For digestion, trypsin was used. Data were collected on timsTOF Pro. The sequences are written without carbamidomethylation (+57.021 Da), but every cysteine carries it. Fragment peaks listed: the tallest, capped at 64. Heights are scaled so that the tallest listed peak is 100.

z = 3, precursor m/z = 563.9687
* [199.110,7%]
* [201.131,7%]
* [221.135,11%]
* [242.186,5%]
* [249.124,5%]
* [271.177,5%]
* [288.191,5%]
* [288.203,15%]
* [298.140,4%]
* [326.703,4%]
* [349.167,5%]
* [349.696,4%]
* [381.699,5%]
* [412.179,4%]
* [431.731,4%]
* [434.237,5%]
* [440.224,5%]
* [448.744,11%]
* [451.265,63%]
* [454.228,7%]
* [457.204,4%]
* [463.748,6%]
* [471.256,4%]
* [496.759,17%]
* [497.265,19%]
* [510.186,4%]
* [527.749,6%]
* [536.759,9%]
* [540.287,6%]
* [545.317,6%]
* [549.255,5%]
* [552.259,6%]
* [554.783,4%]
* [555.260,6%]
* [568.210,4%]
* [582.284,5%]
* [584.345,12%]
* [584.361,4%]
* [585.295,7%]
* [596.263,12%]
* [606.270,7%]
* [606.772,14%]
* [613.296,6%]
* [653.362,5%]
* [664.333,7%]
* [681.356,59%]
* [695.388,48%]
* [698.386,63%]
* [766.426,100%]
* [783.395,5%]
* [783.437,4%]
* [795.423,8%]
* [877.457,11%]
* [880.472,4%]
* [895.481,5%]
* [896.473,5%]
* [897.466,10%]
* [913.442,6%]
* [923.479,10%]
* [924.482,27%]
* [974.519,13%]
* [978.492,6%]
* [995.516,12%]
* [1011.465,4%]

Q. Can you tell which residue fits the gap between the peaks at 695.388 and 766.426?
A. The two peaks differ by 71.038; this matches alanine (A), residue mass 71.037.

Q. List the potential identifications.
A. LKVQDNPEAMIYLR
ID confidence: near certain, 99%

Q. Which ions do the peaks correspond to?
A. 242.19 b_2, 271.18 y_2-NH3, 288.20 y_2, 298.14 PEA internal, 349.70 b_6²⁺, 434.24 y_3-NH3, 451.27 y_3, 454.23 b_8-NH3²⁺, 457.20 VQDN internal, 471.26 KVQD internal, 496.76 y_8²⁺, 497.27 y_8²⁺ isotope, 554.78 b_10-H2O²⁺, 555.26 b_10-NH3²⁺, 584.35 b_5, 681.36 b_6-NH3, 695.39 y_5, 698.39 b_6, 766.43 y_6, 795.42 b_7, 877.46 y_7-H2O, 895.48 y_7, 924.48 b_8, 974.52 y_8-H2O, 978.49 b_9-NH3, 995.52 b_9